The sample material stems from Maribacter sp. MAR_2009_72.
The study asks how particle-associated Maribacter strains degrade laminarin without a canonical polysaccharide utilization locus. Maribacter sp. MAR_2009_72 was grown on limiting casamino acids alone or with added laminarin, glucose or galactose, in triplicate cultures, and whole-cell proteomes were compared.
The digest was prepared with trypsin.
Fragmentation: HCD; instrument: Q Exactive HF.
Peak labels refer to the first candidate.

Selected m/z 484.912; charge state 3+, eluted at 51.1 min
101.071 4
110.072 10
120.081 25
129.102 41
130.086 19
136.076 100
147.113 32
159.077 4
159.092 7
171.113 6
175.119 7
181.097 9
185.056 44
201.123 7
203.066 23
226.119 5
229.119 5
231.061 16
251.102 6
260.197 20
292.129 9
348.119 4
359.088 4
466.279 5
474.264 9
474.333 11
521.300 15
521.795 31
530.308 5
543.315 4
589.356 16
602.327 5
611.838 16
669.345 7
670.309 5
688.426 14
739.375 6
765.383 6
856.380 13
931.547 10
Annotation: 101.07 = immonium Q, 129.10 = y1-18, 130.09 = y1-17, 136.08 = immonium Y, 147.11 = y1, 203.07 = a2, 231.06 = b2, 260.20 = y2, 292.13 = int YQ, 466.28 = y8(2+), 474.33 = y4, 521.30 = y9-18(2+), 521.80 = y9-17(2+), 530.31 = y9(2+), 589.36 = y5, 611.84 = y10(2+), 669.35 = y11(2+), 688.43 = y6, 931.55 = y8
Putative IDs:
- DDYQDKVDTILK (secure)
PTMs: none | Elemental formula: C63H101N15O24 | Calculated mass: 1451.7144 Da | Matched intensity: 67% | Bonds covered: 9 of 11 | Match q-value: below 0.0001